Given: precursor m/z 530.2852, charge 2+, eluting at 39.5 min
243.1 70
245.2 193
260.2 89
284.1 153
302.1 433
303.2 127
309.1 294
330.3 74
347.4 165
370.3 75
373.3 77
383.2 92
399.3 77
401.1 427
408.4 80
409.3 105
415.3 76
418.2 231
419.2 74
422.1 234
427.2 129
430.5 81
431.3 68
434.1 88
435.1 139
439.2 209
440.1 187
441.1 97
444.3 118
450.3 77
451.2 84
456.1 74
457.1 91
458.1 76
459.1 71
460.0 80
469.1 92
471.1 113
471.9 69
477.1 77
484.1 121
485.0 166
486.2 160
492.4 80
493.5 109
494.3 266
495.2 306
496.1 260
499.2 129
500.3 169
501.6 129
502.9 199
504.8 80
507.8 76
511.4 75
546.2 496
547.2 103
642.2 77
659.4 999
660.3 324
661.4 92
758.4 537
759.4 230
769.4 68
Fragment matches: 260.2 (y2 +LK) | 418.2 (y4 +AS) | 546.2 (y5 +Q) | 659.4 (y6 +I) | 758.4 (y7 +V) | 444.3 (y8²⁺ +E) | 302.1 (b3 +DGE) | 401.1 (b4 +V) | 642.2 (b6 +IQ) | 243.1 (y2-NH3) | 284.1 (b3-H2O) | 373.3 (a4) | 419.2 (y4+i) | 547.2 (y5+i) | 660.3 (y6+i) | 759.4 (y7+i)
Peptide candidates:
1) DGEVIQASLK (0.99)
Modifications: none
Elemental formula: C45H78N12O17
Theoretical neutral mass: 1058.5608 Da
Cleavages seen: 6 of 9
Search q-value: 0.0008
Protein match: NADH dehydrogenase (ndh, Q88Q70)
Protein positions: 258-267
Measured neutral mass: 1058.556 Da

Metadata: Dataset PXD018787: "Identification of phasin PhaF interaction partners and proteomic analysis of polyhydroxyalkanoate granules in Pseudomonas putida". Taxon: Pseudomonas putida KT2440. Pull-down eluates or isolated PHA granules run briefly on SDS-PAGE, two gel slices trypsin-digested; nanoLC on Acclaim PepMap C18 (110 min gradient), LTQ-Orbitrap Velos positive mode, top-15 CID. Recorded for this sample: strain: KT2440; material: PHA granules; medium: M63 nitrogen-limited minimal medium with 15 mM sodium octanoate; time: 24 hours; extract: glycerol gradient granule isolation. The proteins had been digested by trypsin. The spectra come from LTQ Orbitrap Velos, and fragmentation was by CID. Low-resolution MS/MS; allow 0.5 m/z on fragment masses.